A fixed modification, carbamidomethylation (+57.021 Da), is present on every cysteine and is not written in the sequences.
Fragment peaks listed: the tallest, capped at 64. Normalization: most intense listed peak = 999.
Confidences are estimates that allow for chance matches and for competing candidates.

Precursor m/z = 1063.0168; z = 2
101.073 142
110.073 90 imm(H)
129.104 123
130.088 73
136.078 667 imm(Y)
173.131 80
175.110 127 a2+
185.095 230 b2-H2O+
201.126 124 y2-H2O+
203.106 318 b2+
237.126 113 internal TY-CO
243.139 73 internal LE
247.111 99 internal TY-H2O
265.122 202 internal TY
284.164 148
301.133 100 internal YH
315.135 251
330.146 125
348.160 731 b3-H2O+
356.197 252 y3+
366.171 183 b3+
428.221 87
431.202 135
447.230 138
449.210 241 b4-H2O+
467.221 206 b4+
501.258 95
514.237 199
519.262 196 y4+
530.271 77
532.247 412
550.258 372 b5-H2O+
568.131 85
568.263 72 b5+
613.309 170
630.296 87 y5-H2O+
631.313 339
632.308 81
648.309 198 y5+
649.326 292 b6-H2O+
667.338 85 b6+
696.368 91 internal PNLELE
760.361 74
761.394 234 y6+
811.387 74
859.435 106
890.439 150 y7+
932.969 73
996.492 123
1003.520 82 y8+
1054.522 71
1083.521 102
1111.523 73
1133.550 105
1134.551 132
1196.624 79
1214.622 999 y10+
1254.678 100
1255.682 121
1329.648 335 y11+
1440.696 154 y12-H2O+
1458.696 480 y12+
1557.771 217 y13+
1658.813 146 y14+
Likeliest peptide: TTYTTVEDPNLELEYHSL
P(correct): 99%
Backbone bonds with an ion: 13 of 17 | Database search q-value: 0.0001 | Protein match: DUF2129 domain-containing protein (ylbG, A0A1D2LWF4) | Protein's organism: Brochothrix thermosphacta | Neutral mass: 2124.019 Da

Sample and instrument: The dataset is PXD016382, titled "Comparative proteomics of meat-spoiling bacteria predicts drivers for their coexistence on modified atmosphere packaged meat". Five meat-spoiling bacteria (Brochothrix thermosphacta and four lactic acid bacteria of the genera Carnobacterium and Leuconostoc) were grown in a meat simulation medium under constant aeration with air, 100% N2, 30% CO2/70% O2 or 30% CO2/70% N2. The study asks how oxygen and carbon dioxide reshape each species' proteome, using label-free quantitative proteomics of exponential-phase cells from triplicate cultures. Experimental condition: material: bacterial cells; medium: meat simulation medium; time: exponential growth phase. Protein digestion was performed with trypsin. MS/MS on Q Exactive HF-X, fragmentation by HCD.